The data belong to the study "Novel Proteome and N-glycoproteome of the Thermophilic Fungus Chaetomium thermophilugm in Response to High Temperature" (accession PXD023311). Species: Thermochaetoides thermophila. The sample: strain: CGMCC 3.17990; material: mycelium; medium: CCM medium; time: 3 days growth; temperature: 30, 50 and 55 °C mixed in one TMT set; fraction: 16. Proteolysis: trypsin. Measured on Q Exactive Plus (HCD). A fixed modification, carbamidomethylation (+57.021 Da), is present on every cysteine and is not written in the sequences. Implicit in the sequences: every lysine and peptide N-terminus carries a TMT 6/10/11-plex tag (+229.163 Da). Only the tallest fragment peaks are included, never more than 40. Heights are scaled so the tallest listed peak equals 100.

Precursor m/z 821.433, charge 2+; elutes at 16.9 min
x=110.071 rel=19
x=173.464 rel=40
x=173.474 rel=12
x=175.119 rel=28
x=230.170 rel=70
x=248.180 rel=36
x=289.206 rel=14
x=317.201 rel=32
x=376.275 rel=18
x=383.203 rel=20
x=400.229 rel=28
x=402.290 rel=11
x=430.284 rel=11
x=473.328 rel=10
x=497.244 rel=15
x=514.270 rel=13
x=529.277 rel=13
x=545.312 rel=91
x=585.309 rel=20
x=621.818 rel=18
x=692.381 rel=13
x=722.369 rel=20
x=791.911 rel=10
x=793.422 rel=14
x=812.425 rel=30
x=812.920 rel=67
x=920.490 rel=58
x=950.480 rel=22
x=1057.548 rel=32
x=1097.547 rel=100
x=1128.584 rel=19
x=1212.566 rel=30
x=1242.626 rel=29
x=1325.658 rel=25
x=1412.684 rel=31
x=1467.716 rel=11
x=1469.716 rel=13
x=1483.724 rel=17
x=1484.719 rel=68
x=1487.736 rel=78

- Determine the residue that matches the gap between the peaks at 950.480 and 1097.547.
  That is a gap of 147.067, so it matches phenylalanine (F) (residue mass 147.068).

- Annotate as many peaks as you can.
  110.071: imm(H)
175.119: y1
230.170: intact tag
289.206: a1
317.201: b1
383.203: y3-NH3
400.229: y3
402.290: a2
430.284: b2
497.244: y4-NH3
514.270: y4
529.277: b7++
545.312: b3
585.309: y5
621.818: b9++
692.381: b4
722.369: y6
812.425: precursor-H2O++
812.920: precursor-NH3++
920.490: b6
950.480: y8
1057.548: b7
1097.547: y9
1128.584: b8
1212.566: y10
1242.626: b9
1325.658: y11

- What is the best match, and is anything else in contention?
  SIDFEVHANPQR - 99%

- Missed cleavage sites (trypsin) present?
  None were missed.

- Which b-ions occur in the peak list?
  b1, b2, b3, b4, b6, b7, b8 and b9.

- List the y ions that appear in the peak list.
  y1, y3, y4, y5, y6, y8, y9, y10 and y11.